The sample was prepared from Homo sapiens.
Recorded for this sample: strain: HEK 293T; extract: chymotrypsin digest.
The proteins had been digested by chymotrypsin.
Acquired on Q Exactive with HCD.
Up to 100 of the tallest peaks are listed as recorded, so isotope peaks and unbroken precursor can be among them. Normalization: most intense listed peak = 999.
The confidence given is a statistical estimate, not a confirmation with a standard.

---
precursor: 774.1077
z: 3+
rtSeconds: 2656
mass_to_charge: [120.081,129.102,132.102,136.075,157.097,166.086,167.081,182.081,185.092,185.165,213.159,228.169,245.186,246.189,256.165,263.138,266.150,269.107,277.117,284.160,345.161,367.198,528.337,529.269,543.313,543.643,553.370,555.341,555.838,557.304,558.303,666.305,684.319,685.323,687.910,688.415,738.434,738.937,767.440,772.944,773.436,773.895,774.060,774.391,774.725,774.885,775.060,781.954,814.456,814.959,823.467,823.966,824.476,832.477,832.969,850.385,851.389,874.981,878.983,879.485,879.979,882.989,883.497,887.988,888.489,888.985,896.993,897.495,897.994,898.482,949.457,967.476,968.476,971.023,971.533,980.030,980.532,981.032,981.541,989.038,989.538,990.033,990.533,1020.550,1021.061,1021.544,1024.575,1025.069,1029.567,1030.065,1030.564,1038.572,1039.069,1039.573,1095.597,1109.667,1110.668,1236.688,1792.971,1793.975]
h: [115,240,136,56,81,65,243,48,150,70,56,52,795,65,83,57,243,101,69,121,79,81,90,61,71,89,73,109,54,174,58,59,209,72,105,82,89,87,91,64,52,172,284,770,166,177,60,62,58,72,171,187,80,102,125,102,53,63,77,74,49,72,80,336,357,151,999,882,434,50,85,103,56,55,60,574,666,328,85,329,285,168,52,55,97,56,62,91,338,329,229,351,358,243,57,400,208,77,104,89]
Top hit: VKNSQPIKTLPPATSTEPSVIL
Probability: 99%
Competing matches: none close
Formula: C104H178N26O33
Precursor mass error: -1.6 ppm
Explained intensity: 70%
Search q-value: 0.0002
Species: Homo sapiens
Observed mass: 2319.301 Da
Residues whose order the peaks leave open: V1-K2, N3-Q5, P6-I7, K8-L10, P11-A13, P18-S19
Fragment annotation:
132.102: y1
157.097: internal-PS-CO
167.081: internal-PS-H2O
185.092: internal-PS
185.165: internal-VI-CO
213.159: internal-VI
228.169: b2
245.186: y2
246.189: y2 13C
266.150: internal-PPA
284.160: internal-PSV
367.198: internal-PPAT
528.337: y5
553.370: internal-PIKTL
555.341: b10^2
555.838: b10^2 13C
557.304: b5
558.303: b5 13C
687.910: b13^2
688.415: b13^2 13C
738.434: b14^2
738.937: b14^2 13C
767.440: b7
781.954: b15^2
823.467: b16-H2O^2
823.966: b16-H2O^2 13C
832.477: b16^2
887.988: b17-H2O^2
888.489: b17-H2O^2 13C
888.985: b17-H2O^2 13C2
896.993: b17^2
897.495: b17^2 13C
897.994: b17^2 13C2
980.030: b19-H2O^2
980.532: b19-H2O^2 13C
981.032: b19-H2O^2 13C2
981.541: b19-H2O^2 13C3
989.038: b19^2
989.538: b19^2 13C
990.033: b19^2 13C2
990.533: b19^2 13C3
1029.567: b20-H2O^2
1030.065: b20-H2O^2 13C
1030.564: b20-H2O^2 13C2
1038.572: b20^2
1039.069: b20^2 13C
1039.573: b20^2 13C2
1109.667: b10
1110.668: b10 13C
1792.971: b17
1793.975: b17 13C